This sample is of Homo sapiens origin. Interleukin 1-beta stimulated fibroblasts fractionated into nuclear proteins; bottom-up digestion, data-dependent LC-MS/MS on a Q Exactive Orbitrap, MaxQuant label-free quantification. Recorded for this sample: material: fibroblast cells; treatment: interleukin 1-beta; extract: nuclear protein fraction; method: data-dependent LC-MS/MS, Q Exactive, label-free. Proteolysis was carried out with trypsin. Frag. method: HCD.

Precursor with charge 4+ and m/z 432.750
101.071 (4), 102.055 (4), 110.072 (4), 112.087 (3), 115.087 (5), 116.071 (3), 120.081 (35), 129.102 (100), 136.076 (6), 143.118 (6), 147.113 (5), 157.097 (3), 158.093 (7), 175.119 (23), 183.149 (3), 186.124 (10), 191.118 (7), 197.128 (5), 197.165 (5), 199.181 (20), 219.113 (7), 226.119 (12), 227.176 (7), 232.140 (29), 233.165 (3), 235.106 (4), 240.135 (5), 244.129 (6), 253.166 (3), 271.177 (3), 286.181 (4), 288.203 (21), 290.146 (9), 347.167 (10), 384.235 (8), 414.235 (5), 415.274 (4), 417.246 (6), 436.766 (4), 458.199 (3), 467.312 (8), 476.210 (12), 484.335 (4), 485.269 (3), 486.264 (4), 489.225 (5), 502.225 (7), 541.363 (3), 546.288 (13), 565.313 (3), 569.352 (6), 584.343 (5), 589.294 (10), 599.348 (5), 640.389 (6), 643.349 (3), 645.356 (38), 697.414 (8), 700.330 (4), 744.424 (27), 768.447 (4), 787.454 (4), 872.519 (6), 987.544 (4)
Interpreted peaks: Imm-E 102.055 | Imm-R-NH3 112.087 | a2 129.102 | b2 157.097 | y1-NH3 158.093 | y1 175.119 | a3 186.124 | b5-H2O 2+ 191.118 | DK internal 244.129 | y2-NH3 271.177 | y2 288.203 | ADKV internal 414.235 | y3 417.246 | y7 2+ 436.766 | y8-H2O 2+ 485.269 | b6 486.264 | y4 546.288 | y10 2+ 565.313 | b7 599.348 | y5 645.356 | y6 744.424 | y7 872.519 | y8 987.544
Candidate: GVGKGSLAADKVVEEIR
Probability correct: 90%
Alternatives: nothing close
PTMs: none
Chemical formula: C74H130N22O25
Calculated mass: 1726.9577 Da
Stretches of unproven order: G1-V2, G3-S6